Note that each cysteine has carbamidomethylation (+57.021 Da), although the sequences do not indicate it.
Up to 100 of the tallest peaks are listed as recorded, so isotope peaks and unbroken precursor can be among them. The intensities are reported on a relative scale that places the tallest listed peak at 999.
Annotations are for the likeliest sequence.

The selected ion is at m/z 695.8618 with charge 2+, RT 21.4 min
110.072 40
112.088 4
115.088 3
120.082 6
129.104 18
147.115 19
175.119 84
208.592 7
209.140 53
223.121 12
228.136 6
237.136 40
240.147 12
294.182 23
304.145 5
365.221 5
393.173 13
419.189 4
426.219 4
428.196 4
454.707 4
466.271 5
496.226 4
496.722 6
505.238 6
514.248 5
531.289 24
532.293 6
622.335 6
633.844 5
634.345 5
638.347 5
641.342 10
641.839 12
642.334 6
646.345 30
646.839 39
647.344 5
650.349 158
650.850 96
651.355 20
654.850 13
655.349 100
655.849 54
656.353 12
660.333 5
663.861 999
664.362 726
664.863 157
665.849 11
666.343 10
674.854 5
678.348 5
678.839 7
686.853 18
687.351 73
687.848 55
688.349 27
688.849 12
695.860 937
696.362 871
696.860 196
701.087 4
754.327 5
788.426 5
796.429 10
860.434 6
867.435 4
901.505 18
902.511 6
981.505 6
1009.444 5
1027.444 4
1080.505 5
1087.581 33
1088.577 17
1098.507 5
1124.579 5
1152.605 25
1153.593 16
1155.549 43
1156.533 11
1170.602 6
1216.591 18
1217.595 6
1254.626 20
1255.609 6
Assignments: 112.088 = immonium R-NH3 | 175.119 = y1 | 240.147 = b2-CH4SO | 304.145 = b2 | 531.289 = y4 | 532.293 = y4 isotope | 622.335 = y10++ | 660.333 = y5 | 663.861 = prec-CH4SO++ | 664.362 = prec-CH4SO++ isotope | 664.863 = prec-CH4SO++ 2nd isotope | 686.853 = prec-H2O++ | 687.351 = prec-NH3++ | 687.848 = prec-NH3++ isotope | 688.349 = prec-NH3++ 2nd isotope | 688.849 = prec-NH3++ 3rd isotope | 695.860 = prec++ | 696.362 = prec++ isotope | 696.860 = prec++ 2nd isotope | 788.426 = y6 | 796.429 = b7-CH4SO | 860.434 = b7 | 901.505 = y7 | 902.511 = y7 isotope | 1087.581 = y9 | 1088.577 = y9 isotope | 1152.605 = b10-CH4SO | 1216.591 = b10 | 1217.595 = b10 isotope
Top candidate: M(+15.99)RGEIKENLER
Reliability: 90%
Chemical formula: C56H99N19O20S | Bond coverage: 7 of 10 | Measured neutral mass: 1389.709 Da

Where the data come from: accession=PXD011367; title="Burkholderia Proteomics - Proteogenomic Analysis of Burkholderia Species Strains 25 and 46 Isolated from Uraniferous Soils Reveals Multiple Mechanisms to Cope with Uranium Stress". The sample analysed here came from Burkholderia sp. H5.7(2011). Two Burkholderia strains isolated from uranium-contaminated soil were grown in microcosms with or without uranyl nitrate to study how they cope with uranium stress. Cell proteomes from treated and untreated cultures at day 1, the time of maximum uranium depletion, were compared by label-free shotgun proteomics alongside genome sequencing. The peptides come from proteins digested with trypsin. Data were collected on Q Exactive.